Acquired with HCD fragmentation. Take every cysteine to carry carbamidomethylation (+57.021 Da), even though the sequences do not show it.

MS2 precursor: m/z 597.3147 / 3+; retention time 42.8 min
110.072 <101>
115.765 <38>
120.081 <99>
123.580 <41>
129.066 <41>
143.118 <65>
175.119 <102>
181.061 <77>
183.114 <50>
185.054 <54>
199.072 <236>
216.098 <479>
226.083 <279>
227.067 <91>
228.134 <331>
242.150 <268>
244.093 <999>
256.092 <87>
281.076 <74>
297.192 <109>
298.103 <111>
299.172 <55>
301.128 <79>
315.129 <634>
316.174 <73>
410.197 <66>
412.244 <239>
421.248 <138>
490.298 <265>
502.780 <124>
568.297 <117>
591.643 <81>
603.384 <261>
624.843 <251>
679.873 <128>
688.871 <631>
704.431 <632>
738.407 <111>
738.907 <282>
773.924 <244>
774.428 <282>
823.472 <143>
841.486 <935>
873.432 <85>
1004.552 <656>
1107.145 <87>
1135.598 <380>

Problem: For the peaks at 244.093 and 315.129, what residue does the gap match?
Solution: The separation is 71.036, consistent with alanine (A) at residue mass 71.037.

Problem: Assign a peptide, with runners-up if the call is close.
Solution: NEAVGALMYHTITLTR - 0.99

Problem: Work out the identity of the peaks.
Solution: y1 (175.119), y4 (490.298), y5 (603.384), y6 (704.431), y7 (841.486), y7++ (421.248), y8 (1004.552), y8++ (502.780), y9 (1135.598), y9++ (568.297), y10++ (624.843), y12++ (688.871), y13++ (738.407), y14++ (773.924), b2 (244.093), b3 (315.129), y7-H2O (823.472), y7-H2O++ (412.244), b2-H2O (226.083), b2-NH3 (227.067), b3-NH3 (298.103), a2 (216.098), p-NH3+++ (591.643), GA internal (129.066), AVG internal (228.134), GAL internal (242.150), AVGA internal (299.172), YH internal (301.128), immonium H (110.072), y14++ M+1 (774.428)

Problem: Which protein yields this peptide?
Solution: C-terminal-binding protein 1 (CTBP1, Q13363), residues 68 to 83.

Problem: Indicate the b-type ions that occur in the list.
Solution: b2 and b3.

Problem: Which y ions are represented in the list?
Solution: y1, y4, y5, y6, y7, y8, y9, y10, y12, y13 and y14.

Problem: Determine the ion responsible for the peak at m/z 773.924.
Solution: The ion at m/z 773.924 is y14++, corresponding to the last 14 residues (AVGALMYHTITLTR), charge 2+.